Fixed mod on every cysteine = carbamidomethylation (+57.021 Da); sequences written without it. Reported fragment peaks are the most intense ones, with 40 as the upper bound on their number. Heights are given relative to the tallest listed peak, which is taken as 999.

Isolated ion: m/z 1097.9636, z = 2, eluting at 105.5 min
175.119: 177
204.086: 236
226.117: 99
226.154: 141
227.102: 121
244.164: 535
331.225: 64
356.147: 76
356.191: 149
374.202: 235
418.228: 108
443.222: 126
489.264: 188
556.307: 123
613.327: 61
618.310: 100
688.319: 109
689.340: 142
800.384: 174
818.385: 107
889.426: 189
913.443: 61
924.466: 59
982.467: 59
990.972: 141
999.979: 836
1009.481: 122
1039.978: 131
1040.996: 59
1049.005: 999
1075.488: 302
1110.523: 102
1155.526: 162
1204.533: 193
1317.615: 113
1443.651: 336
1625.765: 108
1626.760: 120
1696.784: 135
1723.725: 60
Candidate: SSKAS[+79.9663]LGS[+79.9663]LEGEAEAEASSPK
How sure: strong
PTMs: phosphorylation on S5 and phosphorylation on S8
Chemical formula: C83H141N23O42P2
Backbone bonds with an ion: 11 of 20
From protein: AHNAK nucleoprotein (AHNAK, A0A5F7ZZ82)
Residues: 5767-5787
Protein's organism: Macaca mulatta
Precursor neutral mass: 2193.913 Da
Stretches of unproven order: S1-A4, S5-S8, G11-E12, P20-K21
Peak labels: 244.164 is y2 +PK, 418.228 is y4 +SS, 489.264 is y5 +A, 618.310 is y6 +E, 689.340 is y7 +A, 818.385 is y8 +E, 889.426 is y9 +A, 1075.488 is y11 +GE, 1204.533 is y12 +E, 1317.615 is y13 +L, 374.202 is b4, 226.154 is y2-H2O, 800.384 is y8-H2O, 1443.651 is y15-H3PO4, 1723.725 is y17-H3PO4, 356.191 is b4-H2O, 443.222 is b5-H3PO4, 556.307 is b6-H3PO4, 613.327 is b7-H3PO4

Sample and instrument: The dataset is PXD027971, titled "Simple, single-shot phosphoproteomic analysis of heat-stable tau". Species in the dataset: Macaca mulatta and Rattus norvegicus. Recorded for this sample: material: dorsolateral prefrontal cortex; time: 7 years of age; age group: young; extract: heat-stable fraction, TiO2 phosphopeptide enrichment. Proteins were proteolysed with trypsin. The spectra were recorded on Q Exactive.